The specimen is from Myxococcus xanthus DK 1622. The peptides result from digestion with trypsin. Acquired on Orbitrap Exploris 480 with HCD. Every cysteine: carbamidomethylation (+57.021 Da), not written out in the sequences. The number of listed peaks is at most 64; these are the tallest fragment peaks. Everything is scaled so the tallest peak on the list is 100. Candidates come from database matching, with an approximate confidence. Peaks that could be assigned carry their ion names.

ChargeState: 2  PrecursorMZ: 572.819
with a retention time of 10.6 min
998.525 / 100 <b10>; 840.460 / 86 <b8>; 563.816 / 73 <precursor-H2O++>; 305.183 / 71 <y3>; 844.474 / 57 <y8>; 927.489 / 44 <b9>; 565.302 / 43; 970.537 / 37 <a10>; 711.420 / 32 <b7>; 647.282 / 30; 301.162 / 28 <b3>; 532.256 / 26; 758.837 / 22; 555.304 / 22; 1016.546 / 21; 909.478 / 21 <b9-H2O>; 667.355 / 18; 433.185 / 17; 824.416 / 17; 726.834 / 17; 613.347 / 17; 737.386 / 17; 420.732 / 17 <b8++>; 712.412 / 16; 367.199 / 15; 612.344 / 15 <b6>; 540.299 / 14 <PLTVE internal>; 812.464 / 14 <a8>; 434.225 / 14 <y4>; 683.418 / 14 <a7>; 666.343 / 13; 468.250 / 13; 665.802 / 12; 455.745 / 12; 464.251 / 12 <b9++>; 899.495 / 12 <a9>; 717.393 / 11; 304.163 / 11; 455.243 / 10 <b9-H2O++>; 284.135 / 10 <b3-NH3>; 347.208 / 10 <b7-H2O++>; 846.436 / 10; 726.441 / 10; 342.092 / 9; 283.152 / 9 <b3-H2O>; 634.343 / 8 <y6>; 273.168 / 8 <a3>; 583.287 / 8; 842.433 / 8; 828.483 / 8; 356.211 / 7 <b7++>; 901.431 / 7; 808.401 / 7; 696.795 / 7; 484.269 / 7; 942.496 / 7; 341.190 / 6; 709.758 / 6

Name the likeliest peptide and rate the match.
GSRPLTVESAK
Probability correct: 0.99

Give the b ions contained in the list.
b3, b6, b7, b8, b9 and b10.

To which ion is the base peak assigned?
The peak at m/z 998.525 is the ion b10, which here means the first 10 residues (GSRPLTVESA), charge 1+.

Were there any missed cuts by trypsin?
No site was missed.